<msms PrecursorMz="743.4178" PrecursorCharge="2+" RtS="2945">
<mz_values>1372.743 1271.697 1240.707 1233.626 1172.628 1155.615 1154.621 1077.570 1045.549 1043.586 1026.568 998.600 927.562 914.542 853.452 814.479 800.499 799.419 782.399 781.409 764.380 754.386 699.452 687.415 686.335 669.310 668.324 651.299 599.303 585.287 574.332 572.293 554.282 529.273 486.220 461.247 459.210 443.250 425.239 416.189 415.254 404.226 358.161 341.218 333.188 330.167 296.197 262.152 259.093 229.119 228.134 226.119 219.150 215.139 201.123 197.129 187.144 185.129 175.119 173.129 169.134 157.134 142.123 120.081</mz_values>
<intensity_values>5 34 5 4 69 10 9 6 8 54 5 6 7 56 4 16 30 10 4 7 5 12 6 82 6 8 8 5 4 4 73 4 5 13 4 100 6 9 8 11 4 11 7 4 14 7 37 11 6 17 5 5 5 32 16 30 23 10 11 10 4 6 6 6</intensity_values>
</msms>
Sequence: LTVEENLLIGAASR
Certainty: near certain, 99%
Lower-ranked matches: n/a
Calculated monoisotopic mass: 1484.8199 Da
Error: +0.8 ppm
Backbone bonds with an ion: 13 of 13
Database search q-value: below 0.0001
Order not shown by the fragments: none
Matched peaks: 173.129 [int TV-CO], 175.119 [y1], 187.144 [a2], 197.129 [b2-H2O], 201.123 [int TV], 215.139 [b2], 228.134 [int NL], 229.119 [int VE], 259.093 [int EE], 262.152 [y2], 296.197 [b3-H2O], 330.167 [int TVE], 333.188 [y3], 341.218 [int NLL], 358.161 [int VEE], 404.226 [y4], 415.254 [a4], 425.239 [b4-H2O], 443.250 [b4], 459.210 [int TVEE], 461.247 [y5], 486.220 [int EENL], 554.282 [b5-H2O], 572.293 [b5], 574.332 [y6], 668.324 [b6-H2O], 669.310 [b6-NH3], 686.335 [b6], 687.415 [y7], 781.409 [b7-H2O], 782.399 [b7-NH3], 799.419 [b7], 800.499 [y8], 914.542 [y9], 1026.568 [y10-NH3], 1043.586 [y10], 1154.621 [y11-H2O], 1155.615 [y11-H2O 13C], 1172.628 [y11], 1271.697 [y12], 1372.743 [y13]

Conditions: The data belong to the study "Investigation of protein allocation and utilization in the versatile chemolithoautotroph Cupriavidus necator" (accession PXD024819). Derived from Cupriavidus necator H16. Proteins were digested with trypsin. The mass spectrometer used was Q Exactive HF, with HCD as the fragmentation method.